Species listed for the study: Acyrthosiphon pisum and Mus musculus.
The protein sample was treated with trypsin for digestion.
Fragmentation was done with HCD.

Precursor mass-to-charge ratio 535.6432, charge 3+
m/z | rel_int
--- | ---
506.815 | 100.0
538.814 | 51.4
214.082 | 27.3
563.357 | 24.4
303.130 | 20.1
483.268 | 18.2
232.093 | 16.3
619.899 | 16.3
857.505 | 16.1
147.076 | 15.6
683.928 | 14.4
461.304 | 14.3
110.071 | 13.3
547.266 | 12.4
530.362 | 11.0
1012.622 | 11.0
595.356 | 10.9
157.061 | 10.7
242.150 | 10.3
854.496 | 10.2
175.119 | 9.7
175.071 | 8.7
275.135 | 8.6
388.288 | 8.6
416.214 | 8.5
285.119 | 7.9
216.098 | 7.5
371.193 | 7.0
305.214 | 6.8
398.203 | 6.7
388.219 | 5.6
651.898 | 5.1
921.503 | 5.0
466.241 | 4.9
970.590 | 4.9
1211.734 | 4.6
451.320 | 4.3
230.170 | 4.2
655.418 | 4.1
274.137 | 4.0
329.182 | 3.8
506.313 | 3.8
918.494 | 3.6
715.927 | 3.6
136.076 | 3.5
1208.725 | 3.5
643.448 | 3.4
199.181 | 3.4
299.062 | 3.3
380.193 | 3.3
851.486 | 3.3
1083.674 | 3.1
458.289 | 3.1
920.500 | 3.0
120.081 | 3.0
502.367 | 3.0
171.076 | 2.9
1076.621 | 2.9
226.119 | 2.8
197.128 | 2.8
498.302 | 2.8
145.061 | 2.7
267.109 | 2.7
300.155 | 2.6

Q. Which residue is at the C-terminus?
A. Arginine, i.e. R.

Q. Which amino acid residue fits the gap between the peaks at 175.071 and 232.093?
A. A difference of 57.022 is observed; it matches glycine (G), residue mass 57.021.

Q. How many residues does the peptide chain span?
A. 12 residues in total.

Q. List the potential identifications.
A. SSGALLPK[+304.2071]PQM[+15.9949]R
ID confidence: very likely, 90%
Runners-up: SSGALLPK[+304.2071]P[+15.9949]QMR (long shot, 5%)
Too few site-determining ions to place the modification firmly.

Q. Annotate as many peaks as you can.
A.
147.076	a2
157.061	b2-H2O
175.071	b2
175.119	y1
214.082	b3-H2O
216.098	internal SGA
232.093	b3
242.150	internal GAL
274.137	y4 2+
275.135	a4
285.119	b4-H2O
303.130	b4
305.214	intact tag
329.182	internal SGAL
388.219	a5
398.203	b5-H2O
416.214	b5
483.268	y4-CH4SO
506.815	y6-CH4SO 2+
538.814	y6 2+
547.266	y4
563.357	y7-CH4SO 2+
595.356	y7 2+
619.899	y8-CH4SO 2+
643.448	internal LPK[+304.2071]
651.898	y8 2+
683.928	y10-CH4SO 2+
715.927	y10 2+
1012.622	y6-CH4SO
1076.621	y6

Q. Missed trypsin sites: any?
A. It has none.

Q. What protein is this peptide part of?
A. Cytochrome c oxidase subunit 6C (Cox6c, Q9CPQ1, Mus musculus), residues 2 to 13.